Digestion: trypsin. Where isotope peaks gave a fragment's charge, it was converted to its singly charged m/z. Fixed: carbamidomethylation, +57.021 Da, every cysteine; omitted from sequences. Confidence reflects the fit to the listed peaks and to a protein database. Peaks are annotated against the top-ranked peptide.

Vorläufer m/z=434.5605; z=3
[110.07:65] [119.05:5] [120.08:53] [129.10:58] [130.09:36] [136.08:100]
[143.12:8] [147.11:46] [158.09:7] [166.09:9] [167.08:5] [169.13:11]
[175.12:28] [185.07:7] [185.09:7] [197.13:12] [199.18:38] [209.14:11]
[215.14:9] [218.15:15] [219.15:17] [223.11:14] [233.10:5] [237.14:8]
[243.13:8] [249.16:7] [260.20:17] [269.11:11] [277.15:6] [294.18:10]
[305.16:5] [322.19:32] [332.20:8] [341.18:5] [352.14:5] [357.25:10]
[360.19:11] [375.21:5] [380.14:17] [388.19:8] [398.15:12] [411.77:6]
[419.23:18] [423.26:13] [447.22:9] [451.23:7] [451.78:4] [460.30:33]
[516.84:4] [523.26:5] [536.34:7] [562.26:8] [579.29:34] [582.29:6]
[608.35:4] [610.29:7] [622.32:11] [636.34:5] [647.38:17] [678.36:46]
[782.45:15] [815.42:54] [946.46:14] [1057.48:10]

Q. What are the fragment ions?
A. 110.07 [H immonium] | 120.08 [F immonium] | 158.09 [y1-NH3] | 175.12 [y1] | 199.18 [a2] | 305.16 [y2-NH3] | 322.19 [y2] | 380.14 [internal-EMH-H2O] | 398.15 [internal-EMH] | 451.23 [y3] | 562.26 [y4-NH3] | 579.29 [y4] | 678.36 [y5] | 815.42 [y6] | 946.46 [y7] | 1057.48 [y8-H2O]

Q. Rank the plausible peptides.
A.
1. LIEMHVQEFR - 0.99

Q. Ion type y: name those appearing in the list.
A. y1, y2, y3, y4, y5, y6 and y7.

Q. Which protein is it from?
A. Exportin-5 (LOC118263828, A0A9R0EG88, Spodoptera frugiperda), residues 202 to 211; number of other genes with the same peptide: 1.